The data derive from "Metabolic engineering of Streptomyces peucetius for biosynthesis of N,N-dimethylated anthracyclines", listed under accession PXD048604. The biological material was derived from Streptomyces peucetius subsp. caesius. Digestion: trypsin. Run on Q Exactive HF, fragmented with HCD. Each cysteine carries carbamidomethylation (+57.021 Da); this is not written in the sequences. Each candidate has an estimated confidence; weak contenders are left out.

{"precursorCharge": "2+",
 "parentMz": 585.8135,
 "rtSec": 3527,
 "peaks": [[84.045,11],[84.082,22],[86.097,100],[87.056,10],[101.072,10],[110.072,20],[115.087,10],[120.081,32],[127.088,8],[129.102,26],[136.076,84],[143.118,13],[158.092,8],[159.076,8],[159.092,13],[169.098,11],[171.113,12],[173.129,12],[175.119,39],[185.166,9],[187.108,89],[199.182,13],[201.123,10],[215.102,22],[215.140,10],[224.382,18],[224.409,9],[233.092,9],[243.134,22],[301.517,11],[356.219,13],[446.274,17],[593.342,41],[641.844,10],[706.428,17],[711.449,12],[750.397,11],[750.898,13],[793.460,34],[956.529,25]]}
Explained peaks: 175.119 (y1), 446.274 (y4), 593.342 (y5), 706.428 (y6), 793.460 (y7), 956.529 (y8), 215.102 (b2), 158.092 (y1-NH3), 187.108 (a2), 173.129 (int SL-CO), 201.123 (int SL), 86.097 (imm(L/I)), 120.081 (imm(F)), 136.076 (imm(Y))
Putative IDs:
1) DVYSLFATVR [99%]
Molecular formula: C54H83N13O16; Calculated monoisotopic mass: 1169.6081 Da; Precursor mass error: +3.7 ppm; Share of listed intensity explained: 61%; Bond coverage: 6 of 9; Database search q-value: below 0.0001; Protein's organism: Streptomyces peucetius; Order taken from the database: D1-V2, A7-V9